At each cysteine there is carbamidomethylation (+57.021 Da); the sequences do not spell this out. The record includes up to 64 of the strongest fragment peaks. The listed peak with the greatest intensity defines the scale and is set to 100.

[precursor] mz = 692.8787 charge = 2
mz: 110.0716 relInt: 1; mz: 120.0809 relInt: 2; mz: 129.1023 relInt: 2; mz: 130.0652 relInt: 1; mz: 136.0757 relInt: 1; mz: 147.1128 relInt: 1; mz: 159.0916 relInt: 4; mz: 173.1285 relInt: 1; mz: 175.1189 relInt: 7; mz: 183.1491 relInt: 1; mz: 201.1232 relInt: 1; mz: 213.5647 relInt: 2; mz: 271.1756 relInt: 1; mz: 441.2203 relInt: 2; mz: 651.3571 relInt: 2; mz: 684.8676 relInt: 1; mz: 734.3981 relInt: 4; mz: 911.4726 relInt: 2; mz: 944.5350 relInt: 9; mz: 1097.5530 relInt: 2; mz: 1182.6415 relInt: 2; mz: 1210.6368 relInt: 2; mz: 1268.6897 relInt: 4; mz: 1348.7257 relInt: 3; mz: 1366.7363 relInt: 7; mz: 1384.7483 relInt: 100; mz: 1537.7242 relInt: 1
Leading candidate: [Acetyl]-QNRPIPYWIR
Probability correct: 0.85
Lower-ranked matches: none
Precursor error: +1.2 ppm | Cleavages seen: 5 of 9 | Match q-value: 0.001 | Neutral mass: 1383.743 Da | Order not fixed by the main ion series: Q1-R3, P4-I5, P6-Y7
Ions assigned: y1 = 175.1189 | y5 = 734.3981 | y7 = 944.5350 | b3 = 441.2203 | b5 = 651.3571 | b7 = 911.4726 | b8 = 1097.5530 | b9 = 1210.6368 | y2-NH3 = 271.1756 | a9 = 1182.6415 | parent = 1384.7483 | Imm-Y = 136.0757 | Imm-W = 159.0916

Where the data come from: The sample is from Nicotiana benthamiana. Experimental condition: material: leaf; extract: streptavidin-enriched biotinylated proteins; treatment: biotin labelling; method: Q Exactive HF, top7; pooled peak list. Protease: trypsin. Where isotope peaks gave a fragment's charge, it was converted to its singly charged m/z.